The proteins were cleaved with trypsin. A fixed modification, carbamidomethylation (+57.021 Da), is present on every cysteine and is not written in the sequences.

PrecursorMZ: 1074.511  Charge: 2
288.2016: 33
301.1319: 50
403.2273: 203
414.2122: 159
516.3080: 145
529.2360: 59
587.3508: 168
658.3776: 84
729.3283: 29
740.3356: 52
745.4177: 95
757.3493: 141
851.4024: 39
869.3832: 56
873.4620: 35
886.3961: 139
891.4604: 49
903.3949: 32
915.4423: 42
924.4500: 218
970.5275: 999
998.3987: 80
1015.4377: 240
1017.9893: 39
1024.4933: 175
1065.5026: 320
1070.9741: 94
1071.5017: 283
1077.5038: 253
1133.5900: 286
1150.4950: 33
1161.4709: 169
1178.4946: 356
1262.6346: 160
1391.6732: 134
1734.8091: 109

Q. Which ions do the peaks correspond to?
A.
288.2016	y2
403.2273	y3
516.3080	y4
587.3508	y5
658.3776	y6
745.4177	y7
970.5275	y9
1133.5900	y10
1262.6346	y11
1391.6732	y12
1734.8091	y14
924.4500	y15++
301.1319	b2
414.2122	b3
529.2360	b4
757.3493	b5
886.3961	b6
1015.4377	b7
1178.4946	b8
915.4423	y15-H2O++
998.3987	b7-NH3
1161.4709	b8-NH3
1150.4950	a8
1065.5026	precursor-H2O++

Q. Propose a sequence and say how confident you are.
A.
  NWIDK[+100.0160]EEYPQSAAIDLR (prob. 90%)

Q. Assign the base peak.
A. Peak m/z 970.5275 -> y9: the last 9 residues (PQSAAIDLR), charge 1+.

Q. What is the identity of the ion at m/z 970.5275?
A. Ion: y9. m/z: 970.5275. Corresponds to the last 9 residues (PQSAAIDLR), charge 1+.